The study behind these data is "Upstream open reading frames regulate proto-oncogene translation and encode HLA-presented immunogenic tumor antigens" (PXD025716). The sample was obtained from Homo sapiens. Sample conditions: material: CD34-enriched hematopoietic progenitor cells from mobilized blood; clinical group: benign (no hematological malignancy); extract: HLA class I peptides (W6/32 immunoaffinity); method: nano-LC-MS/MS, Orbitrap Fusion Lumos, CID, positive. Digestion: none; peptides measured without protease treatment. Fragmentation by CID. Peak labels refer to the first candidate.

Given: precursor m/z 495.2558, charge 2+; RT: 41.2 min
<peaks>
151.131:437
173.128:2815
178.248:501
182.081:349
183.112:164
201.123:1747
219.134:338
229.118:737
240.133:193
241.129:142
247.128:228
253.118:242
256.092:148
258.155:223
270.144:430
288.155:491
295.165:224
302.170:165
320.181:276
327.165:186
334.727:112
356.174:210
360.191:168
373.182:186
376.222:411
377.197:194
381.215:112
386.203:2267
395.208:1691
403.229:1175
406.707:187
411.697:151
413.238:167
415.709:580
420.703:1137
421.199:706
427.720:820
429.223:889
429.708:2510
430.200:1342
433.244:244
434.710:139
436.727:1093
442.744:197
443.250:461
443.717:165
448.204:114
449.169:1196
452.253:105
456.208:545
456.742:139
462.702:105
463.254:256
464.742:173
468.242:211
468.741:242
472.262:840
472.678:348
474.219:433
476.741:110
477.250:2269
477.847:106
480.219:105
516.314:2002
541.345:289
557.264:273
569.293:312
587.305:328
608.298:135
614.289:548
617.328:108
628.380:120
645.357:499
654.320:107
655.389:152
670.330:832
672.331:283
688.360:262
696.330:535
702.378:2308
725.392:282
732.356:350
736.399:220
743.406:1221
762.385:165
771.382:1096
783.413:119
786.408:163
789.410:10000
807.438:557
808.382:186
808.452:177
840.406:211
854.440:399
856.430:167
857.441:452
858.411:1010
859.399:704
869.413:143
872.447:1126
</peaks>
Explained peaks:
m/z 241.13: b2-NH3
m/z 258.16: b2
m/z 356.17: b7 2+
m/z 373.18: b3
m/z 376.22: y3
m/z 420.70: b8-H2O 2+
m/z 421.20: b8-NH3 2+
m/z 429.71: b8 2+
m/z 433.24: y4
m/z 557.26: b5
m/z 614.29: b6
m/z 617.33: y6
m/z 732.36: y7
m/z 840.41: b8-H2O
m/z 858.41: b8
Candidate: TRDPSGPFL
Confidence: 0.90
Not ruled out: none
PTMs: none
Formula: C44H68N12O14
Precursor mass error: -0.8 ppm
Bond coverage: 6 of 8
Source protein: Selenocysteine-specific elongation factor (EEFSEC, P57772)
Location: 217-225
Species: Homo sapiens
Observed mass: 988.497 Da
Residues whose order the peaks leave open: T1-R2, P4-S5
Probable co-eluting peptide: SLSGELREV (2+, m/z 495.27): b2 201.12, y2 247.13, b3 288.16, y3 403.23, b5 474.22, y4 516.31, b6 587.31, y5 645.36, y6 702.38, b7 743.41, y7 789.41, b8 872.45